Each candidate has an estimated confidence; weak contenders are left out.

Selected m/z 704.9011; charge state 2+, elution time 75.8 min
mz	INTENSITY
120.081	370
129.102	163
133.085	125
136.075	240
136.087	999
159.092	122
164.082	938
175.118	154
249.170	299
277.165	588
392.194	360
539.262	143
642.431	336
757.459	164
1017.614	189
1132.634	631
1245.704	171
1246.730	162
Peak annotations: 175.118 = y1 +R, 642.431 = y6, 757.459 = y7 +D, 1017.614 = y9 +FL, 1132.634 = y10 +D, 1245.704 = y11 +L, 164.082 = b1 +[Delta:H(2)C(2)]-H, 277.165 = b2 +L, 392.194 = b3 +D, 539.262 = b4 +F, 136.087 = a1, 249.170 = a2, 120.081 = immonium F
Peptide call: [Delta:H(2)C(2)]-HLDFLDILLGAR
Confidence: probable, 85%
Other contenders: anything else [outside chance, 15%]
Modified residues: an acetaldehyde adduct on the N-terminus | Calculated monoisotopic mass: 1407.7874 Da | Precursor mass error: +0.2 ppm | Observed mass: 1407.788 Da

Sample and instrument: Species of origin: Mus musculus. Sample conditions: material: kidney mitochondrial membranes; genotype: wild type; health: healthy; time: age 4-5 weeks. The peptides result from digestion with trypsin. Measured on Q Exactive HF (HCD).